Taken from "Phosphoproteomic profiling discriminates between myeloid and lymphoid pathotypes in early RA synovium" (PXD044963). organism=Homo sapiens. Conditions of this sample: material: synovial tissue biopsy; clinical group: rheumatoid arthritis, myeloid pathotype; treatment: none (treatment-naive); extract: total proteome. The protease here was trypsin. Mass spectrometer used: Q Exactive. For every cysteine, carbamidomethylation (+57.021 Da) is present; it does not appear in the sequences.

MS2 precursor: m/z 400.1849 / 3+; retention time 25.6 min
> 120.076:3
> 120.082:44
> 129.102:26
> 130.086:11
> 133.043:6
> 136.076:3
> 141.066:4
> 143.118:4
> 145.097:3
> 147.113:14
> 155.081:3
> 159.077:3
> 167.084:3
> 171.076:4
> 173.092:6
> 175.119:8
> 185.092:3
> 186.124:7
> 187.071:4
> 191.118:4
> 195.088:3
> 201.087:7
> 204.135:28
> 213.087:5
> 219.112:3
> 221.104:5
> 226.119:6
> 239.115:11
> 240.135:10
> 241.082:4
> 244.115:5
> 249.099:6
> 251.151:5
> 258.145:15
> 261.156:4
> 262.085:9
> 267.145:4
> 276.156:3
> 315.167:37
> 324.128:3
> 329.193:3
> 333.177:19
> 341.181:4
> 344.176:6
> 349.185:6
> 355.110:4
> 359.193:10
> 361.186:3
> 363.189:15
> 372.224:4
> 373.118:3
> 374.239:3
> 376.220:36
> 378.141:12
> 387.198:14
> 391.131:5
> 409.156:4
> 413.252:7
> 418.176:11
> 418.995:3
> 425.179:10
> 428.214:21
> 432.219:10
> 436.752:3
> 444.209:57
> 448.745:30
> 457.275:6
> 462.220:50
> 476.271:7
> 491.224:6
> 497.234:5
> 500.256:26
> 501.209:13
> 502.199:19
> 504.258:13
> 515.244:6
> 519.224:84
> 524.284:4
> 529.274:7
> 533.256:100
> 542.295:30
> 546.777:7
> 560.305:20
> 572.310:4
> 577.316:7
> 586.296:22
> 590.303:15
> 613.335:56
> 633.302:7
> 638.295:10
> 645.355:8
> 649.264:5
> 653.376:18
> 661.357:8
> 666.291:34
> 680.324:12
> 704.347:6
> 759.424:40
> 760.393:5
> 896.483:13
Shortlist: {"KETCFAEEGK": "99%"}
Calculated monoisotopic mass: 1197.5336 Da
Mass error: -0.6 ppm
Bond coverage: 8 of 9
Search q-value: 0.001
Protein's organism: Homo sapiens
Termini: one end was not made by the enzyme
Residues the ladder does not order: K1-E2
Fragment ions: 120.08 (immonium F), 129.10 (y_1-H2O), 130.09 (y_1-NH3), 133.04 (immonium C(cam)), 147.11 (y_1), 159.08 (int EG-CO), 173.09 (int AE-CO), 186.12 (y_2-H2O), 187.07 (int EG), 191.12 (int FA-CO), 201.09 (int AE), 204.14 (y_2), 219.11 (int FA), 240.14 (b_2-H2O), 258.15 (b_2), 262.09 (int TC), 315.17 (y_3-H2O), 333.18 (y_3), 341.18 (b_3-H2O), 359.19 (b_3), 373.12 (int ETC-H2O), 391.13 (int ETC), 409.16 (int TCF), 425.18 (b_7-NH3^2), 444.21 (y_4-H2O), 462.22 (y_4), 501.21 (b_4-H2O), 502.20 (b_4-NH3), 515.24 (y_5-H2O), 519.22 (b_4), 533.26 (y_5), 638.30 (a_5), 649.26 (b_5-NH3), 666.29 (b_5), 680.32 (y_6)